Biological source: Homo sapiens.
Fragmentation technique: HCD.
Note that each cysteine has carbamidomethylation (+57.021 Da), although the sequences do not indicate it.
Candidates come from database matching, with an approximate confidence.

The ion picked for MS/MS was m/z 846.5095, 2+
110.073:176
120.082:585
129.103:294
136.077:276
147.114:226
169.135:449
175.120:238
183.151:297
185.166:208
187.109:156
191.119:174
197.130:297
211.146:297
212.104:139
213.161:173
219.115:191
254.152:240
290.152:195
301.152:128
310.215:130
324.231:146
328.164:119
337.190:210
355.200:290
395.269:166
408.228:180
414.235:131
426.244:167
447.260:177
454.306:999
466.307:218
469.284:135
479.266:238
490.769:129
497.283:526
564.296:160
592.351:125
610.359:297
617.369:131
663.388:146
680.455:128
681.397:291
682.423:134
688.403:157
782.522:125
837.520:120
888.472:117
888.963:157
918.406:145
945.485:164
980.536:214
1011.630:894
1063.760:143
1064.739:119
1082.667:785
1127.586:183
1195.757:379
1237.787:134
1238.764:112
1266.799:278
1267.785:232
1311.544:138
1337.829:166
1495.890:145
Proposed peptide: PVGTAAIAPIIAAVKDGK [confident, 99%]
Mods: none
Formula: C77H134N20O22
Theoretical neutral mass: 1690.9982 Da
Share of listed intensity explained: 59%
Cleavages seen: 11 of 17
Taxon: Homo sapiens
Explained peaks: 129.103 [y1-H2O]; 147.114 [y1]; 169.135 [a2]; 183.151 [internal-PI-CO]; 187.109 [y2-NH3]; 197.130 [b2]; 211.146 [internal-PI]; 254.152 [b3]; 301.152 [y3-H2O]; 324.231 [internal-PII]; 337.190 [b4-H2O]; 355.200 [b4]; 395.269 [internal-IAPI]; 408.228 [b5-H2O]; 414.235 [internal-AVKD]; 426.244 [b5]; 447.260 [y4]; 466.307 [internal-PIIAA]; 469.284 [a6]; 479.266 [b6-H2O]; 497.283 [b6]; 592.351 [b7-H2O]; 610.359 [b7]; 617.369 [y6]; 663.388 [b8-H2O]; 681.397 [b8]; 688.403 [y7]; 837.520 [precursor-H2O++]; 1011.630 [y10]; 1082.667 [y11]; 1195.757 [y12]; 1266.799 [y13]; 1337.829 [y14]; 1495.890 [y16]